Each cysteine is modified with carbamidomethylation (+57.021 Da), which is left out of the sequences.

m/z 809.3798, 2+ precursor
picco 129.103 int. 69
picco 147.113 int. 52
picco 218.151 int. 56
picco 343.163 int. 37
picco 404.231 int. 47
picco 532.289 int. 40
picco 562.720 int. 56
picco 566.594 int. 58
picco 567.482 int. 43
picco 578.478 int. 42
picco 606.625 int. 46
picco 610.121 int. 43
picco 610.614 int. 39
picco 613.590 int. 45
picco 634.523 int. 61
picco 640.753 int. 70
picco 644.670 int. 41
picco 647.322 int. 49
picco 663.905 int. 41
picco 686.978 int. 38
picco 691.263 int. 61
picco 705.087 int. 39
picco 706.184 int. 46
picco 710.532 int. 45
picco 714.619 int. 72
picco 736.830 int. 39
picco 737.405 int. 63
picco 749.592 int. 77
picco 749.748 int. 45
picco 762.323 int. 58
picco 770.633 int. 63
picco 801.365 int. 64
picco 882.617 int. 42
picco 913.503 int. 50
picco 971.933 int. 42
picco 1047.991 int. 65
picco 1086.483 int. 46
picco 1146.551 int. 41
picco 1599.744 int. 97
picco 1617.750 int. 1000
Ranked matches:
1. K(+27.99)GEEQNEKDQWAK - 25%
2. (+27.99)-KGEEQNEKDQWAK - 10%
The peaks do not settle the modification site.
Precursor neutral mass: 1616.745 Da
Fragment ions, assuming the first:
  129.103 a1
  147.113 y1
  218.151 y2
  343.163 b3
  404.231 y3
  532.289 y4
  647.322 y5
  1086.483 b9
  1146.551 y9
  1617.750 parent

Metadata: The sample was prepared from Trypanosoma brucei. The sample: material: cells; time: bloodstream form. The digest was prepared with trypsin. The data come from Q Exactive. Where isotope peaks gave a fragment's charge, it was converted to its singly charged m/z.